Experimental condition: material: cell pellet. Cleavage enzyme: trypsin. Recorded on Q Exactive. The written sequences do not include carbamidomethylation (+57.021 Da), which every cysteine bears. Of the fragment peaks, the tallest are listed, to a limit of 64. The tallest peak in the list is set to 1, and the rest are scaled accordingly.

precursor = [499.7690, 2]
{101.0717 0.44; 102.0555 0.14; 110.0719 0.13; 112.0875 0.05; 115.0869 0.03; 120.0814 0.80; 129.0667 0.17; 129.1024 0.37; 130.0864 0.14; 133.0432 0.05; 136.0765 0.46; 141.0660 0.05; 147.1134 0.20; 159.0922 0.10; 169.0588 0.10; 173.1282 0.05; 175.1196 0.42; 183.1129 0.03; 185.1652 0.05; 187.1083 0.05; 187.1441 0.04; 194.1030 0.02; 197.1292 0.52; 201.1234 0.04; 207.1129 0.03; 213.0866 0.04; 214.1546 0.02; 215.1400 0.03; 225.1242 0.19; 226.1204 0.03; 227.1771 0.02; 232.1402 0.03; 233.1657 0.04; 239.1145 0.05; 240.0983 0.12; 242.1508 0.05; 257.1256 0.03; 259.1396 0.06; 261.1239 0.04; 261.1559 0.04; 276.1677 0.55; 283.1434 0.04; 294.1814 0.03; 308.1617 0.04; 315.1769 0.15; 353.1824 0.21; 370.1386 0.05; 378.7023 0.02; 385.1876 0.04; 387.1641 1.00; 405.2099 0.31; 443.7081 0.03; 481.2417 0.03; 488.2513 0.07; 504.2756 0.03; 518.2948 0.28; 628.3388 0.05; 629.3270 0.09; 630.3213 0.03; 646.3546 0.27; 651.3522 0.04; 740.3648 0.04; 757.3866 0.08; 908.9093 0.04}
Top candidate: (-17.03)-QLGAGAEITR 0.95
PTMs: cyclisation to pyroglutamate on the N-terminus
Theoretical neutral mass: 997.5193 Da
Matched intensity: 40%
Backbone bonds with an ion: 5 of 9
Observed mass: 997.523 Da
Fragment matches: 101.0717 immonium Q, 102.0555 immonium E, 112.0875 immonium R-NH3, 175.1196 y1, 197.1292 a2, 207.1129 b2-H2O, 225.1242 b2, 242.1508 internal LGA, 257.1256 internal GAGA, 259.1396 y2-NH3, 276.1677 y2, 353.1824 b4, 378.7023 y8-H2O(2+), 481.2417 b6, 518.2948 y4, 628.3388 y6-H2O, 629.3270 y6-NH3, 646.3546 y6, 757.3866 y8-NH3